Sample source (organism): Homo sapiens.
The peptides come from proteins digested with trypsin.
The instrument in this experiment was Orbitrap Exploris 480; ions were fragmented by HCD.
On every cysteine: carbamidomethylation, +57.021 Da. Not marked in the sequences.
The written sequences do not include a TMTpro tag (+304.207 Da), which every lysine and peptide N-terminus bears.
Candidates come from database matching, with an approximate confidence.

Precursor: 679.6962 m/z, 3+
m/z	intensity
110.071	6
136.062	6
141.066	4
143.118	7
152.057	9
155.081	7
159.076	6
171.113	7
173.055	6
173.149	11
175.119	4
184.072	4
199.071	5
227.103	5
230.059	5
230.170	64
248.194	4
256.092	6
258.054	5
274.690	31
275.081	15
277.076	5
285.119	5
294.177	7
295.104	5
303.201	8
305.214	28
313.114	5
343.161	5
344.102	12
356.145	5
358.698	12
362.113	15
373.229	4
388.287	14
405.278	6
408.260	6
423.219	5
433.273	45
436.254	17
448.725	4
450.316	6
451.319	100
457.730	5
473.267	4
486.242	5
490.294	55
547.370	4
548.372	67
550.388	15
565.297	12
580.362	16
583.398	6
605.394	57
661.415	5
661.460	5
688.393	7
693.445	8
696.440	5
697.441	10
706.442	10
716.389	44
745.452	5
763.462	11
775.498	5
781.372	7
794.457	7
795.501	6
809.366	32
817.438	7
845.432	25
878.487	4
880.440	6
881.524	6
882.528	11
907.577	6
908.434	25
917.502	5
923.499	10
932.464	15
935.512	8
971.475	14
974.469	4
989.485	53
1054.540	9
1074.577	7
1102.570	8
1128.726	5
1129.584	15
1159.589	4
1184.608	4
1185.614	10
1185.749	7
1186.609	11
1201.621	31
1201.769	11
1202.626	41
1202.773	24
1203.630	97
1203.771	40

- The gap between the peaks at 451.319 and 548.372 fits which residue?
  With a residue mass of 97.053, proline (P) matches the gap of 97.053.

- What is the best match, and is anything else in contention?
  QGPEESGLGDGTGPK
Confidence in the match: 0.99

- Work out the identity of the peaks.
  274.690 [y2++] | 303.201 [y3++] | 305.214 [whole tag] | 343.161 [internal GLGD] | 356.145 [internal PEE] | 373.229 [y5-H2O++] | 405.278 [a1] | 433.273 [b1] | 451.319 [y1] | 473.267 [b2-NH3] | 490.294 [b2] | 548.372 [y2] | 605.394 [y3] | 688.393 [a4] | 706.442 [y4] | 716.389 [b4] | 745.452 [y5-H2O] | 763.462 [y5] | 817.438 [a5] | 845.432 [b5] | 878.487 [y6] | 917.502 [y7-H2O] | 932.464 [b6] | 935.512 [y7] | 971.475 [b7-H2O] | 989.485 [b7] | 1074.577 [a8] | 1102.570 [b8] | 1159.589 [b9]

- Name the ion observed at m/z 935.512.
  m/z 935.512 is assigned as y7, that is, the last 7 residues (GDGTGPK), charge 1+.